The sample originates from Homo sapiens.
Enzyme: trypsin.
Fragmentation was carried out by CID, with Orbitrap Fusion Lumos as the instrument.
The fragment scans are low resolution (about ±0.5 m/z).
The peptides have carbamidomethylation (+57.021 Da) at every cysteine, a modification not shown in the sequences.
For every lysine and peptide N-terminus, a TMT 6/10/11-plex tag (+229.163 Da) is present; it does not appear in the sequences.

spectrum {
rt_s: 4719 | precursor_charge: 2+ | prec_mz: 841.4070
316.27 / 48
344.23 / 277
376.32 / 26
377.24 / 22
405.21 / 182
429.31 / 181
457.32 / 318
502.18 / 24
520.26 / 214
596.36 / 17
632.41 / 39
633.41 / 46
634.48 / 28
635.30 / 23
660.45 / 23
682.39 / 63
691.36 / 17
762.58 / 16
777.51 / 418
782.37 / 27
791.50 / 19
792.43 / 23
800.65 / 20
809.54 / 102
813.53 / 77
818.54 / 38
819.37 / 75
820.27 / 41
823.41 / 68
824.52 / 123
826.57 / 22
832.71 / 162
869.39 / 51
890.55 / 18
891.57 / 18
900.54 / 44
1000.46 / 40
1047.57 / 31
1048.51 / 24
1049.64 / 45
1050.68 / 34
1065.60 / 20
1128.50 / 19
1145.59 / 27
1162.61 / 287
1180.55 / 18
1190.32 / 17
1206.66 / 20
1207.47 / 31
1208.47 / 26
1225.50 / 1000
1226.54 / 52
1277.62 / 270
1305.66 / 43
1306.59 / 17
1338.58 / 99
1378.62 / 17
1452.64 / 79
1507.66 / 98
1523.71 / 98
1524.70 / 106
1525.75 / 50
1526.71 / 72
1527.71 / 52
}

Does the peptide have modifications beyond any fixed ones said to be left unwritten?
No.

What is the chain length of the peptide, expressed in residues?
12 residues in total.

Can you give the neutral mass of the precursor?
1680.799 Da, which is the difference m/z − 1.00728 multiplied by 2.

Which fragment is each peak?
405.21: y3 +TER | 520.26: y4 +D | 635.30: y5 +D | 782.37: y6 +F | 869.39: y7 +S | 1000.46: y8 +M | 1128.50: y9 +Q | 1225.50: y10 +P | 1338.58: y11 +I | 344.23: b1 +N | 457.32: b2 +I | 682.39: b4 +PQ | 813.53: b5 +M | 900.54: b6 +S | 1047.57: b7 +F | 1162.61: b8 +D | 1277.62: b9 +D | 1378.62: b10 +T | 1507.66: b11 +E | 502.18: y4-H2O | 1207.47: y10-H2O | 1145.59: b8-NH3 | 316.27: a1 | 429.31: a2 | 832.71: parent-H2O 2+ | 1048.51: b7 13C | 1226.54: y10 13C

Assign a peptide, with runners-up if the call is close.
NIPQMSFDDTER
Est. probability: 0.99